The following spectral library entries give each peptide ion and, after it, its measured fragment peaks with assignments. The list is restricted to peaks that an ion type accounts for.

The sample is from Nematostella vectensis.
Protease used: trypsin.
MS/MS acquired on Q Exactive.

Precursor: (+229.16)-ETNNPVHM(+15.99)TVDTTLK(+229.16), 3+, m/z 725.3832
(102.055, 5) imm(E),
(110.071, 100) imm(H),
(230.169, 28) whole tag,
(285.100, 6) internal HM(+15.99),
(359.211, 6) b1,
(376.274, 26) y1,
(489.358, 14) y2,
(574.301, 14) b3,
(590.405, 12) y3,
(660.348, 6) a4,
(688.343, 74) b4,
(691.452, 21) y4,
(785.395, 19) b5,
(806.478, 21) y5,
(856.468, 16) a6,
(884.463, 40) b6,
(905.546, 11) y6,
(993.527, 6) a7,
(1006.594, 16) y7,
(1021.522, 28) b7,
(1089.630, 13) y8-CH4SO,
(1104.559, 7) b8-CH4SO,
(1168.555, 7) b8,
(1226.686, 7) y9-CH4SO,
(1251.593, 5) b9-H2O,
(1269.603, 3) b9,
(1290.687, 4) y9,
(1419.699, 4) b11-CH4SO
P(correct): 90%